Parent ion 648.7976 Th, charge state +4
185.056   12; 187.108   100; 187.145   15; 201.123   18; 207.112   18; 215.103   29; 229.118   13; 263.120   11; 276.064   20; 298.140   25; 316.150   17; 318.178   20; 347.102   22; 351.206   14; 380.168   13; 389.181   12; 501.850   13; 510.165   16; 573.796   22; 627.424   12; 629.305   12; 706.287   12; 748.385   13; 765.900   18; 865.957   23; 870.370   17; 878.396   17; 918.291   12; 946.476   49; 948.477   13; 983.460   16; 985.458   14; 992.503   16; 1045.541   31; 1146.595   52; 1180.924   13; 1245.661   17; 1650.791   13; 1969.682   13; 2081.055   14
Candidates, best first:
1) YAC[Carbamidomethyl]DLTLDSDTAHHMLTLSEGNK, probability 0.90
Calculated mass: 2591.1632 Da
Mass error: -0.7 ppm
Share of listed intensity explained: 15%
Protein: B30.2/SPRY domain-containing protein (LOC115570627, A0A671Y2X0)
Observed mass: 2591.161 Da
Explained peaks:
185.056   12 "n/a"; 187.108   100 "n/a"; 187.145   15 "n/a"; 201.123   18 "n/a"; 207.112   18 "a2"; 215.103   29 "n/a"; 229.118   13 "n/a"; 263.120   11 "n/a"; 276.064   20 "n/a"; 298.140   25 "n/a"; 316.150   17 "n/a"; 318.178   20 "y3"; 347.102   22 "n/a"; 351.206   14 "n/a"; 380.168   13 "n/a"; 389.181   12 "n/a"; 501.850   13 "n/a"; 510.165   16 "b4"; 573.796   22 "n/a"; 627.424   12 "n/a"; 629.305   12 "n/a"; 706.287   12 "b6-H2O"; 748.385   13 "y7"; 765.900   18 "n/a"; 865.957   23 "n/a"; 870.370   17 "n/a"; 878.396   17 "y16^2"; 918.291   12 "n/a"; 946.476   49 "n/a"; 948.477   13 "n/a"; 983.460   16 "n/a"; 985.458   14 "y18^2"; 992.503   16 "y9"; 1045.541   31 "n/a"; 1146.595   52 "n/a"; 1180.924   13 "n/a"; 1245.661   17 "n/a"; 1650.791   13 "n/a"; 1969.682   13 "n/a"; 2081.055   14 "n/a"

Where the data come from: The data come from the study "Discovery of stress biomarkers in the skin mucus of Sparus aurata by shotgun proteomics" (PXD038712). Organism of origin: Sparus aurata. Experimental condition: material: skin mucus; treatment: hypoxia. For digestion, trypsin was used. These spectra were measured on Q Exactive.